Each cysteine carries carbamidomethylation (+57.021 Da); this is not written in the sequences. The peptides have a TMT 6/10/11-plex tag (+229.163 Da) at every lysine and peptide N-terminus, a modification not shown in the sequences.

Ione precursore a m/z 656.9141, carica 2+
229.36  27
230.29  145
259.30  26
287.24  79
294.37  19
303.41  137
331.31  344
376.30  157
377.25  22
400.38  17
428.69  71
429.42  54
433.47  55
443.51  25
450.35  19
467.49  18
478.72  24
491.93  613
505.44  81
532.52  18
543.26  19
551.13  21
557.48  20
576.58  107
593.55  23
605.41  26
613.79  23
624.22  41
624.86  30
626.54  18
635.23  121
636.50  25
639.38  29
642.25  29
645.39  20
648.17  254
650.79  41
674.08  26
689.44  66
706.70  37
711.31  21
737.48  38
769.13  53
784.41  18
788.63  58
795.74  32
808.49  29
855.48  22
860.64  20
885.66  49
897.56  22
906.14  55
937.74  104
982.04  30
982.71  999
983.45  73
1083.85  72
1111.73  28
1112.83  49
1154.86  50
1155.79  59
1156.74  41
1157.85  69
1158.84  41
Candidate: TPPVLAEK
Chance of being right: 0.99
Mods: only the fixed ones; Monoisotopic mass: 1311.8168 Da; Share of listed intensity explained: 63%; From protein: Striated muscle-specific serine/threonine-protein kinase (Speg, Q62407); Observed mass: 1311.814 Da; Order not fixed by the main ion series: none
Assigned peaks: 303.41 a1, 331.31 b1, 376.30 y1, 377.25 y1 13C, 400.38 a2, 443.51 y6²⁺, 491.93 y7²⁺, 505.44 y2, 576.58 y3, 648.17 prec-H2O²⁺, 689.44 y4, 737.48 b5, 788.63 y5, 808.49 b6, 885.66 y6, 937.74 b7, 982.71 y7

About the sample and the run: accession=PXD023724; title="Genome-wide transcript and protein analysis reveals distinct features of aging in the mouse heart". Species: Mus musculus. Cross-sectional aging study of hearts from genetically diverse Diversity Outbred mice at 6, 12 and 18 months of age, combining transcriptome and TMT proteome data to find age-related changes and genetic loci modulating them. Ten mice of mixed age and sex were labelled per TMT 10-plex batch, and each batch was fractionated. Whole hearts lysed in SDS buffer, reduced/alkylated, methanol/chloroform precipitated, Lys-C/trypsin digested, TMT 10-plex labelled, basic reversed-phase fractionated into 24 fractions, LC-MS/MS on Orbitrap Fusion. Experimental condition: strain: Diversity Outbred; material: heart; mixed in run: 10 mice of ages 6, 12 and 18 months, both sexes. Enzyme: trypsin. Acquisition details: instrument Orbitrap Fusion, fragmentation CID. Expect fragment mass errors of up to 0.5 m/z.